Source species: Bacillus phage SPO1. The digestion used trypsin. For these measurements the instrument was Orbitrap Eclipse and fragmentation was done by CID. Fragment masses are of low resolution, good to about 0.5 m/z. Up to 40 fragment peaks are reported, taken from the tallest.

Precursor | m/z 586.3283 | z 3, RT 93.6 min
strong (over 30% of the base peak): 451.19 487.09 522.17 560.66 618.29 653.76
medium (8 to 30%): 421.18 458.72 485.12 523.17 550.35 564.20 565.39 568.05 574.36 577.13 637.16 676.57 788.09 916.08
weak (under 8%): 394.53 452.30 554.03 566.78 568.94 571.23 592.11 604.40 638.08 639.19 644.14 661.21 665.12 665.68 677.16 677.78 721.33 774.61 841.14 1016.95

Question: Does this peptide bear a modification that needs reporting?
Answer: Yes, as follows: a TMTpro tag on the N-terminus and a TMTpro tag on K11.

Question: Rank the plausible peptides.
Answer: [TMTpro]-EASPVQGFDAK[TMTpro]
How sure: 0.99

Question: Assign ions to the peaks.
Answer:
- 451.19: y1 +K[TMTpro]
- 522.17: y2 +A
- 637.16: y3 +D
- 841.14: y5 +GF
- 421.18: y5++
- 485.12: y6++ +Q
- 592.11: b3 +[TMTpro]-EAS
- 394.53: b5++ +PV
- 458.72: b6++ +Q
- 560.66: b8++ +GF
- 618.29: b9++ +D
- 653.76: b10++ +A
- 574.36: y8-H2O++
- 564.20: a3
- 661.21: a4
- 487.09: b7++ or b2-H2O
- 452.30: y1 13C
- 523.17: y2 13C
- 638.08: y3 13C

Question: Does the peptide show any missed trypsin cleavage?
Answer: Zero.

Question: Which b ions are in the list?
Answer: b3, b5, b6, b8, b9 and b10.